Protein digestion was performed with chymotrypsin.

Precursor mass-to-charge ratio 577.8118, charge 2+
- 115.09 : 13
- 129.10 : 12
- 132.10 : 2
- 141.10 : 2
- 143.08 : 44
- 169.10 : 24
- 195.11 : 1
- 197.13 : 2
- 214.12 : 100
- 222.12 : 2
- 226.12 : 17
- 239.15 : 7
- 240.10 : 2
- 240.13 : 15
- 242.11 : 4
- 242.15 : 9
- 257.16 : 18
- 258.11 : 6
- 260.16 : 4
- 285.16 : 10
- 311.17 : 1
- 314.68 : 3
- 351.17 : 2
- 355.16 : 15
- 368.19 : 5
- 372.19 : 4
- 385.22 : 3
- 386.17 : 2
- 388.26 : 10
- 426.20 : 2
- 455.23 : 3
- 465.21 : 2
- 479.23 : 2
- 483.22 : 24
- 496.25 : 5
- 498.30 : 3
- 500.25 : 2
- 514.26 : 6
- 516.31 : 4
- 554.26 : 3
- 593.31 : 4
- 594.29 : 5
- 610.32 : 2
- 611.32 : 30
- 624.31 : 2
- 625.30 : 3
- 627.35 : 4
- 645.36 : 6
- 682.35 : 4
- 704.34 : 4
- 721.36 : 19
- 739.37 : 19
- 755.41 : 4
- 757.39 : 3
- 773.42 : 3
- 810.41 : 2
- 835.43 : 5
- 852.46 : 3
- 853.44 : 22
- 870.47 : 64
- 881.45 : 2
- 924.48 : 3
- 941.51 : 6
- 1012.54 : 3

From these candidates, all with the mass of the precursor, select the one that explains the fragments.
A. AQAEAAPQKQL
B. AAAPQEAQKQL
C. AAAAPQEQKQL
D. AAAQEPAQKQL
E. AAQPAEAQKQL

C, which is AAAAPQEQKQL. b and y ions matched: 4 for A, 9 for B, 12 for C, 8 for D and 7 for E.

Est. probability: 0.99
What each peak is: 115.09 is a2, 132.10 is y1, 141.10 is int AP-CO, 143.08 is b2, 169.10 is int AP, 214.12 is b3, 226.12 is int PQ, 240.10 is int QE-H2O, 240.13 is int AAP, 242.15 is y2-H2O, 257.16 is a4, 258.11 is int QE, 260.16 is y2, 285.16 is b4, 311.17 is int AAAP, 355.16 is int PQE, 368.19 is int AAPQ, 385.22 is int QKQ, 386.17 is int QEQ, 388.26 is y3, 426.20 is int APQE, 483.22 is int PQEQ, 498.30 is y4-H2O, 514.26 is int QEQK, 516.31 is y4, 611.32 is int PQEQK, 627.35 is y5-H2O, 645.36 is y5, 739.37 is int PQEQKQ, 755.41 is y6-H2O, 773.42 is y6, 852.46 is y7-H2O, 853.44 is y7-NH3, 870.47 is y7, 924.48 is y8-NH3, 941.51 is y8, 1012.54 is y9